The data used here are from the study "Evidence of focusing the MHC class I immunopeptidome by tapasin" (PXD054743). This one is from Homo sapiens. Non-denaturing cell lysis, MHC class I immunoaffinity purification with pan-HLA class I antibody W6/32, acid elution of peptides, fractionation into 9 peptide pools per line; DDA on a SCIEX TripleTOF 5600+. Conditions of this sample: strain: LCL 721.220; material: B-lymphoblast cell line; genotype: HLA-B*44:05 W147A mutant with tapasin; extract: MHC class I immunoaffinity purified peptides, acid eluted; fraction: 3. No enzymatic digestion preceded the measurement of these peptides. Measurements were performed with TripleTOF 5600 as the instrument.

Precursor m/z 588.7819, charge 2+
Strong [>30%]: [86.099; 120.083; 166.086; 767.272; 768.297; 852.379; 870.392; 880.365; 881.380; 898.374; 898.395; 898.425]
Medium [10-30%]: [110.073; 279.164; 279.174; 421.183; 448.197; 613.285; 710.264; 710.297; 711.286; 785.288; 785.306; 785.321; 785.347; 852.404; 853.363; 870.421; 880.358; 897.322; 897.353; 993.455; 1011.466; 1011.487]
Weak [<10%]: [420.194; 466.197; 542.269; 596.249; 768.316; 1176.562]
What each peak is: 166.086 -> y1 +F | 279.174 -> y2 +I | 466.197 -> b4 | 613.285 -> b5 +F | 785.321 -> b7 +DG | 898.395 -> b8 +L | 1011.487 -> b9 +I | 448.197 -> b4-H2O | 596.249 -> b5-NH3 | 710.297 -> b6-H2O | 711.286 -> b6-NH3 | 768.297 -> b7-NH3 | 880.365 -> b8-H2O | 881.380 -> b8-NH3 | 993.455 -> b9-H2O | 870.421 -> a8 | 1176.562 -> prec | 86.099 -> L/I immonium | 110.073 -> H immonium | 120.083 -> F immonium
Possible peptides: {"QEAHFDGLIF": "secure"}
Calculated mass: 1175.5611 Da
Mass error: -10.1 ppm
Explained intensity: 58%
Bond coverage: 5 of 9
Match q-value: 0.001
From protein: F-box only protein 11 (FBXO11, Q86XK2)
Position in protein: 280-289
Taxon: Homo sapiens
Order not shown by the fragments: Q1-H4, D6-G7